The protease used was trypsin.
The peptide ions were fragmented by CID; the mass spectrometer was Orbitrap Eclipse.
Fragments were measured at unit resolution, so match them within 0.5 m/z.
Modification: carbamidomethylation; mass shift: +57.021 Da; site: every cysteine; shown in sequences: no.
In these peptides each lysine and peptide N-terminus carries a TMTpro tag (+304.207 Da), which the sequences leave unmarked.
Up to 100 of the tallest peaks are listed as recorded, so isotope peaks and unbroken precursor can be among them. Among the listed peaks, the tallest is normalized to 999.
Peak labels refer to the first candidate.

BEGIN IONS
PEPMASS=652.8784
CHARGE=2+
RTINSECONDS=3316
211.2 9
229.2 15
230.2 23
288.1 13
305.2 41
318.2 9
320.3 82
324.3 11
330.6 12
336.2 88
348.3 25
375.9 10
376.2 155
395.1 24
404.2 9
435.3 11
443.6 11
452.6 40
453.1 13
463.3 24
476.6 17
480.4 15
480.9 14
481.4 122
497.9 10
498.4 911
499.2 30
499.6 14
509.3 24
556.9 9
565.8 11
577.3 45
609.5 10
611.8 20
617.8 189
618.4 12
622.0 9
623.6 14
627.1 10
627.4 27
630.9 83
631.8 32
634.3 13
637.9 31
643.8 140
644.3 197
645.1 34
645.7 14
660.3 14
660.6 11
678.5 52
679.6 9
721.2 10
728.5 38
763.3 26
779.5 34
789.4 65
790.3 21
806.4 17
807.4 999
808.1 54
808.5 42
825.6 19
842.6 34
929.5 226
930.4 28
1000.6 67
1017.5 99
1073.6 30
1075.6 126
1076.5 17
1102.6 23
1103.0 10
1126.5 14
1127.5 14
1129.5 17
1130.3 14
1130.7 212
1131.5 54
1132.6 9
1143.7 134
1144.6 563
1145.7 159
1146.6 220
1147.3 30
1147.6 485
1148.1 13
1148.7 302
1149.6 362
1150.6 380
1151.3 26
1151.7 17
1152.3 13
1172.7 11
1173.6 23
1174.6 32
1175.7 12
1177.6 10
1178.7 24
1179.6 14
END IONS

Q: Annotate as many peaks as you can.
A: 498.4 y4, 627.4 y5 +E, 728.5 y6 +T, 842.6 y7 +N, 929.5 y8 +S, 376.2 b1 +A, 463.3 b2 +S, 577.3 b3 +N, 678.5 b4 +T, 807.4 b5 +E, 1017.5 b7 +PL, 1130.7 b8 +L, 481.4 y4-NH3, 789.4 b5-H2O, 1000.6 b7-NH3, 348.3 a1, 1102.6 a8, 643.8 p-H2O²⁺, 499.2 y4 iso1, 679.6 b4 iso1, 930.4 y8 iso1, 1131.5 b8 iso1

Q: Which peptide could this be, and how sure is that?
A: ASNTEPLLR (prob. 0.99)

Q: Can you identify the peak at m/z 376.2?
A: m/z 376.2 is assigned as b1, that is, the first residue (A), charge 1+.

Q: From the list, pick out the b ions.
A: b1, b2, b3, b4, b5, b7 and b8.

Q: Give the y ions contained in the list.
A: y4, y5, y6, y7 and y8.

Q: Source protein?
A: Phosphomannomutase (KY5_3193c, A0A291Q924), residues 422 to 430.